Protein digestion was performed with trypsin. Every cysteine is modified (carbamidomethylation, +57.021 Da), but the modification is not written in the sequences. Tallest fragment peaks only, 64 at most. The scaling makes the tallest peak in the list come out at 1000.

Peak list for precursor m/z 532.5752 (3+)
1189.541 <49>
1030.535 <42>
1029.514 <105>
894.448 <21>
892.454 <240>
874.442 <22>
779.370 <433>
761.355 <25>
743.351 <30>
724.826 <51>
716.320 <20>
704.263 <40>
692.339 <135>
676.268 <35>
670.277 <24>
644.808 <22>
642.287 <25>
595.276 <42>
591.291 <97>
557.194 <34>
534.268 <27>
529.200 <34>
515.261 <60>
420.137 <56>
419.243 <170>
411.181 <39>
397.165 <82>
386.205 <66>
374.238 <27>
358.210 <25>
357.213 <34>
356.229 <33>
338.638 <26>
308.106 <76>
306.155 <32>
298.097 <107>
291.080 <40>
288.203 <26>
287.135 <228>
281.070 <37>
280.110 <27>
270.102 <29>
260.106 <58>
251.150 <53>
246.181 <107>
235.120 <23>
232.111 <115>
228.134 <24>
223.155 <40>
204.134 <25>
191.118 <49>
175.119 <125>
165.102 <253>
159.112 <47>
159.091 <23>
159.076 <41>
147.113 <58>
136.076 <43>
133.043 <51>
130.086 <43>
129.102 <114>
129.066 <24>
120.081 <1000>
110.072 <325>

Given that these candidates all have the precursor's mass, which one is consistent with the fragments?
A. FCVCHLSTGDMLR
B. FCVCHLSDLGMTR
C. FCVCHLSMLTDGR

Answer: A (FCVCHLSTGDMLR). Matching b and y ions: 16 for A, 12 for B and 12 for C.

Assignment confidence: 0.99
Assignments: 110.072 H immonium; 120.081 F immonium; 133.043 C(cam) immonium; 159.076 int(TG); 175.119 y1; 223.155 int(HL-CO); 232.111 int(CV-CO); 251.150 int(HL); 260.106 int(CV); 270.102 int(CH-CO); 280.110 a2; 288.203 y2; 298.097 int(CH); 308.106 b2; 397.165 int(VCH); 411.181 int(CHL); 419.243 y3; 420.137 int(CVC); 515.261 y9^2+; 534.268 y4; 557.194 int(CVCH); 591.291 y5; 595.276 y10^2+; 644.808 y11^2+; 676.268 a5; 692.339 y6; 704.263 b5; 724.826 y12^2+; 761.355 y7-H2O; 779.370 y7; 874.442 y8-H2O; 892.454 y8; 1029.514 y9; 1189.541 y10